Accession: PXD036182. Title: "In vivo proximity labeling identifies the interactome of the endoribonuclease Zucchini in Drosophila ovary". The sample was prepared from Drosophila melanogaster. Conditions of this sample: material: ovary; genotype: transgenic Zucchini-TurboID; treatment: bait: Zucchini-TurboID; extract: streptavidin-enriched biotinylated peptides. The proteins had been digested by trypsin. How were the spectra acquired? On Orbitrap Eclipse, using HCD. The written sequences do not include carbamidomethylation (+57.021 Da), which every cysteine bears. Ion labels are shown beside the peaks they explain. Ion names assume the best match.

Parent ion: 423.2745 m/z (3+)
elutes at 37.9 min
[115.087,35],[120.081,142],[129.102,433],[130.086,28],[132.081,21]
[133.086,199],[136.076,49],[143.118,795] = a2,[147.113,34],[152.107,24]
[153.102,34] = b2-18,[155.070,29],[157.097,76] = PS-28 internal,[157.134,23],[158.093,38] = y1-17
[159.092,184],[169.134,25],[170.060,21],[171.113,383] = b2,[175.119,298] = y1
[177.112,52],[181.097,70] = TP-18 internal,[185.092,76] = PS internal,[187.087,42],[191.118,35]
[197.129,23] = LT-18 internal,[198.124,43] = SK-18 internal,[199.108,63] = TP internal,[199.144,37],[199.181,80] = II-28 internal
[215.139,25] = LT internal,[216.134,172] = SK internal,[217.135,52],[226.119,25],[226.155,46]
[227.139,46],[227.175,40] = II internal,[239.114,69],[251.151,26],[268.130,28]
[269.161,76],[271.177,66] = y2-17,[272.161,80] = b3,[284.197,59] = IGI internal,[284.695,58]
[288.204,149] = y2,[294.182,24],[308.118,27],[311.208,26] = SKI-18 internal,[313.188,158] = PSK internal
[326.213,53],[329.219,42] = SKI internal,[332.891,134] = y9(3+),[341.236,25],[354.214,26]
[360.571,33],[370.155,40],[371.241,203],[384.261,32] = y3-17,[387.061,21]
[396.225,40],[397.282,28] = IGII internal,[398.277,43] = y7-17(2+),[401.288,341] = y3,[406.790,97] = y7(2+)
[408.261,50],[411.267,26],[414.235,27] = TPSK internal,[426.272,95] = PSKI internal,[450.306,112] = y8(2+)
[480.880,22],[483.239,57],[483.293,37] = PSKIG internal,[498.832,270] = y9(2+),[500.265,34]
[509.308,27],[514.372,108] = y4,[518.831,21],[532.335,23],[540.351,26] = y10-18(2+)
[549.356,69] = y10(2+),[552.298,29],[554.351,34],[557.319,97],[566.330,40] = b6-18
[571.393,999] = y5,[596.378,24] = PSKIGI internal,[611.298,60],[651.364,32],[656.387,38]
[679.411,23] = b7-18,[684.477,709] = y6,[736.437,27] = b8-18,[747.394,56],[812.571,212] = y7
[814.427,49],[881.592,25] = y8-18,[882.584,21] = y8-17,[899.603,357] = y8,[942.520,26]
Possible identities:
1) GLTPSKIGIILR 0.99
Monoisotopic mass: 1266.8024 Da
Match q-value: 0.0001
Protein: Small ribosomal subunit protein uS15 (RpS13, Q03334)
Organism: Drosophila melanogaster
Precursor neutral mass: 1266.802 Da
Order not shown by the fragments: G1-L2